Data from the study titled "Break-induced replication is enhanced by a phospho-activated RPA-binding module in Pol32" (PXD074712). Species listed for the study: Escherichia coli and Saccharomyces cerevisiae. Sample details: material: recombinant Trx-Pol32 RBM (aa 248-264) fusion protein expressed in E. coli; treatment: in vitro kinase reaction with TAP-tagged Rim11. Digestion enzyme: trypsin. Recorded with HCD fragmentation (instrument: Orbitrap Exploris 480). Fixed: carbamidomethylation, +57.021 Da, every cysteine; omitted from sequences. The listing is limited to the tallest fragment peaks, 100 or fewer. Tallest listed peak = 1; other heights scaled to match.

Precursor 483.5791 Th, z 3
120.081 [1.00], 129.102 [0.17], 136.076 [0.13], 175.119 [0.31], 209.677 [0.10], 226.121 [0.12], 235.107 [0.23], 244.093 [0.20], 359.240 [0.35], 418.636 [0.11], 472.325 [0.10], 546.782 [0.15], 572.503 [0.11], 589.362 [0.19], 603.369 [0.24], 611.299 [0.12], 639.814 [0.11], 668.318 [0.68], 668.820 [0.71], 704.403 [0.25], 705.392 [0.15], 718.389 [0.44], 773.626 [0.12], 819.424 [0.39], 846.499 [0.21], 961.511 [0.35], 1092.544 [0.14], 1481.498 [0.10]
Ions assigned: 668.820 = y(12)^2+i; 668.318 = y(12)^2; 718.389 = y(6); 961.511 = y(8); 359.240 = y(3); 175.119 = y(1); 603.369 = y(5); 846.499 = y(7); 244.093 = internal GGE; 546.782 = y(9)^2; 1092.544 = y(9); 611.299 = y(10)^2; 639.814 = y(11)^2; 472.325 = y(4)
ID: LGGEMDKDMIAIR (confidence 99%)
Calculated monoisotopic mass: 1447.7163 Da | Bond coverage: 11 of 12 | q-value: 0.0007 | Protein match: HTH-type transcriptional regulator PgrR (pgrR, P77333) | Location: 147-159 | Taxon: Escherichia coli | Measured neutral mass: 1447.715 Da | Order not shown by the fragments: A11-I12